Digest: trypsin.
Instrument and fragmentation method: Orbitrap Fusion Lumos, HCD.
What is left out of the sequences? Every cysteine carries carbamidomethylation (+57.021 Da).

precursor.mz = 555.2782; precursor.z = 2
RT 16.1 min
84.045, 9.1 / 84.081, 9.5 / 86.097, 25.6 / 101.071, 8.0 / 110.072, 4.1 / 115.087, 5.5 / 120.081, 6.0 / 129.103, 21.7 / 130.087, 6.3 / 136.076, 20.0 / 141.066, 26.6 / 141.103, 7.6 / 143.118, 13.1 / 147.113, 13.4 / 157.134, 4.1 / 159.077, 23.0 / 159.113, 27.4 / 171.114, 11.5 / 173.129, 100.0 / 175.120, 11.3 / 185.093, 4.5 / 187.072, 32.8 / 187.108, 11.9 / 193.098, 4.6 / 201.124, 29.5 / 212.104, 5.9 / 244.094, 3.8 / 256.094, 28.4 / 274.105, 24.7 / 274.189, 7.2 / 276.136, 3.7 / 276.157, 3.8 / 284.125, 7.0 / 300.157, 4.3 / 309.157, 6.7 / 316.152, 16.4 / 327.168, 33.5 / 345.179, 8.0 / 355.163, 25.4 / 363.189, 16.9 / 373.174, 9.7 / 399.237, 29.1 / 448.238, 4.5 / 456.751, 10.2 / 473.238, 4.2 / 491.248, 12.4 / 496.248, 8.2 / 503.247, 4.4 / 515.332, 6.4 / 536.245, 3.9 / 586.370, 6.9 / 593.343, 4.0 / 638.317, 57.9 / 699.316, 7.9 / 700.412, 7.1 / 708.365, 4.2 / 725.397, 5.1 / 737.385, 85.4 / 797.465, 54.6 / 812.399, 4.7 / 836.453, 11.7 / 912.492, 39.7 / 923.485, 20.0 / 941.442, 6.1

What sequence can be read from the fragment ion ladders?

At charge 2+, a precursor m/z of 555.2782 gives a neutral mass of 1108.542 Da.

The y ions, taken from the C-terminus, build up from water plus a proton (19.018):
y1 147.113: +128.095 = K
y2 276.157: +129.044 = E
y3 363.189: +87.032 = S
y4 491.248: +128.059 = Q
y5 638.317: +147.069 = F
y6 737.385: +99.068 = V
y7 836.453: +99.068 = V
y8 923.485: +87.032 = S
Delta mass, final y ion to intact peptide (MH+): 186.06 = possibly W, or A + D, or E + G

b ladder, starting at 1.007 for a proton, read from the N-terminus:
b(n) 187.072: +186.065 = possibly W, or A + D, or E + G
b(n) 274.105: +87.033 = S
b(n) 373.174: +99.069 = V

The steps fix [gap 186.065]SVVFQSEK, where a mass stands for residues that they leave open.

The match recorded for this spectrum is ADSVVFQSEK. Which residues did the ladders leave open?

AD weighs 186.064, for the gap of 186.065.
Total: 1108.540 Da calculated, 1108.542 Da from the precursor.

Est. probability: 0.99
Peak identities: 84.045 is imm. E-H2O, 84.081 is imm. K-NH3, 101.071 is imm. Q, 120.081 is imm. F, 129.103 is y1-H2O, 130.087 is y1-NH3, 147.113 is y1, 159.077 is a2, 187.072 is b2, 256.094 is b3-H2O, 274.105 is b3, 276.157 is y2, 345.179 is y3-H2O, 355.163 is b4-H2O, 363.189 is y3, 373.174 is b4, 473.238 is y4-H2O, 491.248 is y4, 638.317 is y5, 737.385 is y6, 836.453 is y7, 923.485 is y8
Further peaks fit a co-eluting peptide: VAEICYASAK (2+, m/z 556.28): 171.114 is b2, 300.157 is b3, 699.316 is y6, 812.399 is y7, 941.442 is y8